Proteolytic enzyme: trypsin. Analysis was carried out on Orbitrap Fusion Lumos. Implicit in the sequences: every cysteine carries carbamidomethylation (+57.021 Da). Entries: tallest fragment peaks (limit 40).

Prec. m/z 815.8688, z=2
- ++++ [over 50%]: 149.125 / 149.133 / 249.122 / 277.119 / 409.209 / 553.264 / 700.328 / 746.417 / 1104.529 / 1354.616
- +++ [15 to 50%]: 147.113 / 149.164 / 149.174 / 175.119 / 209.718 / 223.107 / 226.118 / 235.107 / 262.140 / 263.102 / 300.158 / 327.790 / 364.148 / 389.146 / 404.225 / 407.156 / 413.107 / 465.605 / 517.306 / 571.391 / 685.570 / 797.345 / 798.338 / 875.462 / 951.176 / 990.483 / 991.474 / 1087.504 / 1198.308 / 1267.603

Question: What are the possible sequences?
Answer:
  FESYNDETQLTQR: 0.99

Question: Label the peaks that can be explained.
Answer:
175.119	y1
404.225	y3
517.306	y4
746.417	y6
875.462	y7
990.483	y8
1104.529	y9
1267.603	y10
1354.616	y11
277.119	b2
364.148	b3
1087.504	y9-NH3
249.122	a2

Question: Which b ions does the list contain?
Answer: b2 and b3.

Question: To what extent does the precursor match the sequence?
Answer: Computed m/z 815.8708, giving -2.5 ppm error.

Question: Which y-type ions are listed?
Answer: y1, y3, y4, y6, y7, y8, y9, y10 and y11.

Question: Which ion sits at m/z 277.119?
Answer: The peak at m/z 277.119 is b2: the first 2 residues (FE), charge 1+.